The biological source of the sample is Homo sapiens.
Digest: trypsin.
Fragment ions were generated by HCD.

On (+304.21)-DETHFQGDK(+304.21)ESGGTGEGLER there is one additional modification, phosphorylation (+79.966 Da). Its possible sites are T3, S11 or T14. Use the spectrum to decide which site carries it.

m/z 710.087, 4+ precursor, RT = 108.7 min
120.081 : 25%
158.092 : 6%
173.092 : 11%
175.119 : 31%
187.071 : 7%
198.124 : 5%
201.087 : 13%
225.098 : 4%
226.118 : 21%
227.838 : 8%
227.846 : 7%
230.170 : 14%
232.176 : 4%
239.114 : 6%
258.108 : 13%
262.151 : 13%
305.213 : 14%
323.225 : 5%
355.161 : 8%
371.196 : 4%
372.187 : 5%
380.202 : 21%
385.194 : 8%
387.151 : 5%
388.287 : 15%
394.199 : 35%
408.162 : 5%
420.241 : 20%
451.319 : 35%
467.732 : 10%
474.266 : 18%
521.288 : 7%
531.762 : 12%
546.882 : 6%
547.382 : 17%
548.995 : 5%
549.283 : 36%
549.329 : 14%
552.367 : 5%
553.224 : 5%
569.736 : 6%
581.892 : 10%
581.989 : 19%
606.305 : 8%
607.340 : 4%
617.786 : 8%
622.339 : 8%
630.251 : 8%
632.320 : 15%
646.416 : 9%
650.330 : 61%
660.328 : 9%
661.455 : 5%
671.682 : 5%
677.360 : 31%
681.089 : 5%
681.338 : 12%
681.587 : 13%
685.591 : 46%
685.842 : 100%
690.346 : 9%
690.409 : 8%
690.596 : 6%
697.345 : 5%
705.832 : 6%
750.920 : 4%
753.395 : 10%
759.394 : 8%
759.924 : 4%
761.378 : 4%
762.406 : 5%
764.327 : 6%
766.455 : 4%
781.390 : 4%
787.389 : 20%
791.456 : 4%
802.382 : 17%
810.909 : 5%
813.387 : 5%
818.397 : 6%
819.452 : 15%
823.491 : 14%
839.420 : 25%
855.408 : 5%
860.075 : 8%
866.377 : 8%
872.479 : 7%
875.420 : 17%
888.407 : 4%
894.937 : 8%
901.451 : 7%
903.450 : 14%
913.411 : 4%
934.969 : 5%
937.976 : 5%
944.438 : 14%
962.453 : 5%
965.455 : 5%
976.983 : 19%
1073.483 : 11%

On the basis of y7 at 761.378, y8 at 818.397 and y9 at 875.420, the site that fits is S11, not T14. Localization to S11 is in line with b4++ at 394.199, b3 at 650.330 and b4 at 787.389; localization to T3 is not. Site: S11. Peptide: (+304.21)-DETHFQGDK(+304.21)ES(+79.97)GGTGEGLER.

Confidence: high
Matched peaks: 175.119 = y1 +R, 474.266 = y4 +GLE, 660.328 = y6 +GE, 761.378 = y7 +T, 818.397 = y8 +G, 875.420 = y9 +G, 802.382 = y12++ +K(+304.21)ES(+79.97), 888.407 = y14++ +GD, 420.241 = b1 +(+304.21)-D, 549.283 = b2 +E, 650.330 = b3 +T, 787.389 = b4 +H, 394.199 = b4++, 467.732 = b5++ +F, 531.762 = b6++ +Q, 617.786 = b8++ +GD, 158.092 = y1-NH3, 372.187 = y7-H2O++, 944.438 = y10-H3PO4, 1073.483 = y11-H3PO4, 753.395 = y12-H3PO4++, 810.909 = y13-H3PO4++, 839.420 = y14-H3PO4++, 903.450 = y15-H3PO4++, 976.983 = y16-H3PO4++, 632.320 = b3-H2O, 385.194 = b4-H2O++, 521.288 = a2, 622.339 = a3, 759.394 = a4, 685.591 = precursor-H3PO4++++, 705.832 = precursor-NH3++++, 187.071 = internal-GE, 239.114 = internal-TH, 120.081 = immonium F, 305.213 = intact tag, 685.842 = precursor-H3PO4++++ iso1